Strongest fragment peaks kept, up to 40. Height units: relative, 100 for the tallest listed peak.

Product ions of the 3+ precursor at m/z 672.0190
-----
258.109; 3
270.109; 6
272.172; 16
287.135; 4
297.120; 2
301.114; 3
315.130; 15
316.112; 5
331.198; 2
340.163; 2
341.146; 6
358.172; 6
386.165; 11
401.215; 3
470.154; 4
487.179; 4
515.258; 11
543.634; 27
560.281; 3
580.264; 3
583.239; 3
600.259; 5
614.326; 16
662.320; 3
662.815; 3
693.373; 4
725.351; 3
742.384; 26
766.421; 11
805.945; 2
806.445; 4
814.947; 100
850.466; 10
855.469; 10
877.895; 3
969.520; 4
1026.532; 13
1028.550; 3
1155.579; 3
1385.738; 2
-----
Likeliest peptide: GADAAPPVRPPAGGAQAGAASPK (toss-up)
Neutral mass: 2013.035 Da
Labelled peaks: int(ADA) 258.11 | a4 287.14 | b4-H2O 297.12 | b4 315.13 | y3 331.20 | a5 358.17 | b5 386.17 | y17(2+) 766.42 | y18-H2O(2+) 805.95 | y18-H2O(2+) iso1 806.45 | y18(2+) 814.95 | y19(2+) 850.47
Likely also present: DAEGNIQVNEPR (2+), giving y2 272.17 | b3 316.11 | y3 401.22 | b5 487.18 | y4 515.26 | b6 600.26 | y5 614.33 | y6 742.38 | y7 855.47 | y9 1026.53 | y10 1155.58

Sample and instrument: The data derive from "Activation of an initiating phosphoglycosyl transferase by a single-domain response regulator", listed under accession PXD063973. Origin (species): Myxococcus xanthus DK 1622. Cleaved with trypsin. Spectra were acquired by HCD fragmentation; the instrument was Orbitrap Exploris 480.